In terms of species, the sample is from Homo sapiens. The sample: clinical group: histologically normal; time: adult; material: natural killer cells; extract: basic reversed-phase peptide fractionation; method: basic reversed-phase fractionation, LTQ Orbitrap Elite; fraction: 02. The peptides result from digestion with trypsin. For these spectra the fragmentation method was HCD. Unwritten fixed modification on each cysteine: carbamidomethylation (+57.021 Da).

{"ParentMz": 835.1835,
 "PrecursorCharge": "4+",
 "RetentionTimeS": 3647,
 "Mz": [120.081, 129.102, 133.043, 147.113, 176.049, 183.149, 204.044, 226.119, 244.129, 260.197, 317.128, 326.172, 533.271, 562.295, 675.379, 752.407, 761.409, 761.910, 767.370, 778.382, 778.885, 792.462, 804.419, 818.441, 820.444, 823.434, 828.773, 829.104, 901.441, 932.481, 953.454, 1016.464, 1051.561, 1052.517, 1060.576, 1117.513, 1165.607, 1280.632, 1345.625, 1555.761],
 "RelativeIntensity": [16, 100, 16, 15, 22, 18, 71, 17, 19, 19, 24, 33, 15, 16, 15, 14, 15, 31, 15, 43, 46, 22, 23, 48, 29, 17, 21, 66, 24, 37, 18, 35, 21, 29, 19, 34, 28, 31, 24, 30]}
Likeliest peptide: [Carbamyl]-CLENGNLKEKDILVLPLDLTDTGSHEAATK
Confidence: 0.90
Mods: carbamylation on the N-terminus | Theoretical neutral mass: 3336.6871 Da | Precursor error: +5.3 ppm | Explained intensity: 52% | Bonds covered: 8 of 29 | Organism: Homo sapiens | Order not fixed by the main ion series: E3-L15, P16-L17, D18-L19, T22-T29
Matched peaks: y1 +K 147.113 | y9 901.441 | y10 +D 1016.464 | y11 +T 1117.513 | y13 +DL 1345.625 | y15 +PL 1555.761 | y15^2+ 778.382 | b1 +[Carbamyl]-C 204.044 | b2 +L 317.128 | y1-H2O 129.102 | y18-NH3^2+ 932.481 | a1 176.049 | internal-AAT-H2O 226.119 | internal-AAT 244.129 | internal-PLD 326.172 | C(cam) immonium 133.043 | y15^2+ 13C 778.885